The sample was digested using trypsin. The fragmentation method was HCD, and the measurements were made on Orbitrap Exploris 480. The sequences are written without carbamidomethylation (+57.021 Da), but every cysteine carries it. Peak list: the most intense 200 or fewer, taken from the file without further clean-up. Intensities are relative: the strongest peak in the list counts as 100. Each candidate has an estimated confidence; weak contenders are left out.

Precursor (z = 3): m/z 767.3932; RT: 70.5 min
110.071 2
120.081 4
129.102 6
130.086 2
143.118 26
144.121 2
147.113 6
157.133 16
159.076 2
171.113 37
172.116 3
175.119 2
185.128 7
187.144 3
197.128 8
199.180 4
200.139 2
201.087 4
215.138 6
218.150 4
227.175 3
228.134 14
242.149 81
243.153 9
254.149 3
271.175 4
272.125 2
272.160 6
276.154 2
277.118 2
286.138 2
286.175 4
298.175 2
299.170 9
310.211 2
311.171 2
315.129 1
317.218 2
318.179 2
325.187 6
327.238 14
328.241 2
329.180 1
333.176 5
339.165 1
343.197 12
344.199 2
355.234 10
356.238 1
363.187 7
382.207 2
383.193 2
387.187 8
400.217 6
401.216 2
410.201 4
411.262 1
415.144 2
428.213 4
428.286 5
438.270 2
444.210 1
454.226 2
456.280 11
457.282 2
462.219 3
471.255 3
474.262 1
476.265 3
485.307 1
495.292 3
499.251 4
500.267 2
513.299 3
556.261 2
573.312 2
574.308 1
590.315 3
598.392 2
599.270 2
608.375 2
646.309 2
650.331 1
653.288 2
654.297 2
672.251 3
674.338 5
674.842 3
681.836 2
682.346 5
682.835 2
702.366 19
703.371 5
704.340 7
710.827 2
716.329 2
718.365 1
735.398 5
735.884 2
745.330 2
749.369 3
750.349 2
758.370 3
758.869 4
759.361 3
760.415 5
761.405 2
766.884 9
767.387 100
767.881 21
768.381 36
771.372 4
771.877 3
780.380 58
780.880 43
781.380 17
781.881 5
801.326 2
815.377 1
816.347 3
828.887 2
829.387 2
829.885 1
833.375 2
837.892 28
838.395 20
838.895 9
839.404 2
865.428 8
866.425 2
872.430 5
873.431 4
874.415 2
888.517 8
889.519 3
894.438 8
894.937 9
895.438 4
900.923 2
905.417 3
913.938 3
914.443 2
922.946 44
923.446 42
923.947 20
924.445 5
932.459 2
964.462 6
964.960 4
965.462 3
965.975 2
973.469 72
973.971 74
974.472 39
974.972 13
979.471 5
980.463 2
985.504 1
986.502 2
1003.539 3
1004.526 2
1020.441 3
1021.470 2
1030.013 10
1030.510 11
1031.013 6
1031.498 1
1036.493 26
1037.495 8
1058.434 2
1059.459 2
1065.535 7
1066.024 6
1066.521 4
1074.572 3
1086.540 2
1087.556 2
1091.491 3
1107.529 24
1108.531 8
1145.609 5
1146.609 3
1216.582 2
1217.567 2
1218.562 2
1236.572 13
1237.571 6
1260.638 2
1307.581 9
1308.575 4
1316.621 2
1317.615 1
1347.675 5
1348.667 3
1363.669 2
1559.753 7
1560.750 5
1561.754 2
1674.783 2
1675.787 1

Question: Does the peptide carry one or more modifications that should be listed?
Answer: No modification to report.

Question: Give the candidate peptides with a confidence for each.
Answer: GLAITGIDPDSDAADKGIKEGEK (prob. 99%)

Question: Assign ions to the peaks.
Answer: 767.39 = precursor³⁺; 242.15 = b3; 973.97 = y19²⁺+i; 973.47 = y19²⁺; 780.38 = y15²⁺; 922.95 = y18²⁺; 780.88 = y15²⁺+i; 923.45 = y18²⁺+i; 974.47 = y19²⁺+2i; 171.11 = b2; 837.89 = y16²⁺; 143.12 = a2; 923.95 = y18²⁺+2i; 838.40 = y16²⁺+i; 781.38 = y15²⁺+2i; 157.13 = int. LA-CO; 327.24 = a4; 974.97 = y19²⁺+3i; 343.20 = y6-H2O²⁺; 456.28 = b5; 1030.51 = y20²⁺+i; 1030.01 = y20²⁺; 355.23 = b4; 838.90 = y16²⁺+2i; 243.15 = b3+i; 894.94 = y17²⁺+i; 387.19 = int. TGID; 894.44 = y17²⁺; 197.13 = int. IT-H2O; 888.52 = y8; 1559.75 = y15; 1065.54 = y21²⁺; 185.13 = int. LA; 215.14 = int. IT; 964.46 = y19-H2O²⁺; 1031.01 = y20²⁺+2i; 129.10 = y1-H2O; 272.16 = int. ITG; 147.11 = y1; 924.45 = y18²⁺+3i; 760.42 = y7; 1145.61 = y11; 428.29 = a5; 333.18 = y3; 674.34 = y13²⁺; 1560.75 = y15+i; 1347.68 = y13; 781.88 = y15²⁺+3i; 771.37 = y15-H2O²⁺; 964.96 = y19-H2O²⁺+i; 286.18 = int. AIT; 895.44 = y17²⁺+2i; 254.15 = int. ITG-H2O; 1003.54 = y9; 172.12 = b2+i; 1146.61 = y11+i; 590.32 = y5; 889.52 = y8+i; 513.30 = b6; 462.22 = y4; 187.14 = int. IT-CO; 965.46 = y19-H2O²⁺+2i; 674.84 = y13²⁺+i; 1348.67 = y13+i; 771.88 = y15-H2O²⁺+i; 913.94 = y18-H2O²⁺; 1074.57 = y10; 495.29 = b6-H2O; 457.28 = b5+i; 1561.75 = y15+2i; 328.24 = a4+i; 286.14 = int. GID; 276.15 = y2; 438.27 = b5-H2O; 828.89 = y16-H2O²⁺; 415.14 = int. DPDS; 159.08 = int. TG; 130.09 = y1-NH3; 383.19 = int. GIDP; 914.44 = y18-H2O²⁺+i; 608.38 = b7-H2O; 144.12 = a2+i; 1260.64 = y12; 829.39 = y16-H2O²⁺+i; 573.31 = y11²⁺; 839.40 = y16²⁺+3i; 1674.78 = y16; 1675.79 = y16+i; 444.21 = y4-H2O; 485.31 = a6; 829.89 = y16-H2O²⁺+2i; 356.24 = b4+i
Another precursor seems to contribute: GGLAEAGNYPELSEK, 2+, precursor 767.87. Ions: 228.13 = b3; 299.17 = b4; 363.19 = y3; 428.21 = b5; 499.25 = b6; 702.37 = y6; 833.38 = b9; 865.43 = y7; 979.47 = y8; 1036.49 = y9; 1107.53 = y10; 1236.57 = y11